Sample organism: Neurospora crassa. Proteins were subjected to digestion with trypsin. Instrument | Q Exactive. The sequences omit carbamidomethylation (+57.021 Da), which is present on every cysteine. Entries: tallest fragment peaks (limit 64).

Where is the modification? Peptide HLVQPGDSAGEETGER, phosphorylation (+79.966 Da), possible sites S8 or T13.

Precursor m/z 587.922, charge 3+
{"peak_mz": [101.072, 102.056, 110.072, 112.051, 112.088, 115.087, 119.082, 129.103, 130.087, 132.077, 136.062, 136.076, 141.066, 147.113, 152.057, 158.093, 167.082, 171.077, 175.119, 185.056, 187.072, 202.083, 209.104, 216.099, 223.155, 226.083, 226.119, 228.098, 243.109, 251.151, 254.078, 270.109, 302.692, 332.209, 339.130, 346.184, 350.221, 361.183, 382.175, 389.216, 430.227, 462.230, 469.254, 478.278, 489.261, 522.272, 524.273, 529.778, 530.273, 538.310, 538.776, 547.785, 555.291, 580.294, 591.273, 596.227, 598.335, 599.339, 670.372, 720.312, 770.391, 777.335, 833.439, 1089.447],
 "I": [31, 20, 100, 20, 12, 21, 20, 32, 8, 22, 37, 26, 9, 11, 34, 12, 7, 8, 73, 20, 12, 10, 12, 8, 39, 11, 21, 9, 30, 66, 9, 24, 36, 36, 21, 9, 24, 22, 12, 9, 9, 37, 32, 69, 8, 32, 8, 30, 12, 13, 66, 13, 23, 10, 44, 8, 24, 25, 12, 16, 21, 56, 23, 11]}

The site is S8, and the peptide is written HLVQPGDS[Phospho]AGEETGER. The evidence from y4 at 462.230, y5 at 591.273 and y7 at 777.335 fits S8 and not T13.

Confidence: 0.99
Assigned peaks: imm(Q) at 101.07 | imm(E) at 102.06 | imm(H) at 110.07 | imm(R-NH3) at 112.09 | y1-NH3 at 158.09 | y1 at 175.12 | a2 at 223.16 | b2 at 251.15 | int(PGD) at 270.11 | b3-H2O at 332.21 | b3 at 350.22 | y3 at 361.18 | y4 at 462.23 | b4 at 478.28 | y5 at 591.27 | y6 at 720.31 | y7 at 777.34 | y11-H3PO4 at 1089.45